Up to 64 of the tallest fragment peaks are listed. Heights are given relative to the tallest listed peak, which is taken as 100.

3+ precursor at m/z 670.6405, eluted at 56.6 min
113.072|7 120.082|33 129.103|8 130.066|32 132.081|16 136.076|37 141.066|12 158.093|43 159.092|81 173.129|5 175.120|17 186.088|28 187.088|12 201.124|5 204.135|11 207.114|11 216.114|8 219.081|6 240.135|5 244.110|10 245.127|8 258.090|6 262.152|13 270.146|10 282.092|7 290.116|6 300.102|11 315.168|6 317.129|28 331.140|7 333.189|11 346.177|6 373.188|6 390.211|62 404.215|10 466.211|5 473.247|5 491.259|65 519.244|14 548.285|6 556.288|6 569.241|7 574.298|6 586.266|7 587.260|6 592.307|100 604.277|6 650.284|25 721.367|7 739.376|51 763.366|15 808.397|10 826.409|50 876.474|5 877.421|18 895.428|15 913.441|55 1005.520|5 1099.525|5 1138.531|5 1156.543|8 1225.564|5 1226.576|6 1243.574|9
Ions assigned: y1+ +R at 175.12; y2+ +S at 262.15; y3+ +A at 333.19; y4+ +G at 390.21; y5+ +T at 491.26; y6+ +T at 592.31; y7+ +F at 739.38; y8+ +S at 826.41; y9+ +S at 913.44; y10+ +W at 1099.53; y11+ +G at 1156.54; y12+ +S at 1243.57; b2+ +NA at 186.09; b3+ +M at 317.13; b6+ +SSL at 604.28; y2-NH3+ at 245.13; y4-NH3+ at 373.19; y5-H2O+ at 473.25; y6-H2O+ at 574.30; y7-H2O+ at 721.37; y8-H2O+ at 808.40; y9-H2O+ at 895.43; y11-H2O+ at 1138.53; y12-H2O+ at 1225.56; b3-NH3+ at 300.10; b6-H2O+ at 586.27; a2+ at 158.09; int(SL-CO) at 173.13; int(SL) at 201.12; int(GW-CO) at 216.11; int(MS) at 219.08; int(GW) at 244.11; int(AMS) at 290.12; int(SGW) at 331.14; imm F at 120.08; imm Y at 136.08; imm W at 159.09; y12-H2O+ 13C at 1226.58
Candidate peptides:
* NAMSSLYSGWSSFTTGASR | 0.99
PTMs: none
Monoisotopic mass: 2008.8949 Da
Error: +2.4 ppm
Protein: ADP-ribosylation factor GTPase-activating protein 1 (ARFGAP1, Q8N6T3)
Residues: 202-220
Observed mass: 2008.900 Da

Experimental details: The sample comes from Homo sapiens. These are HCD spectra.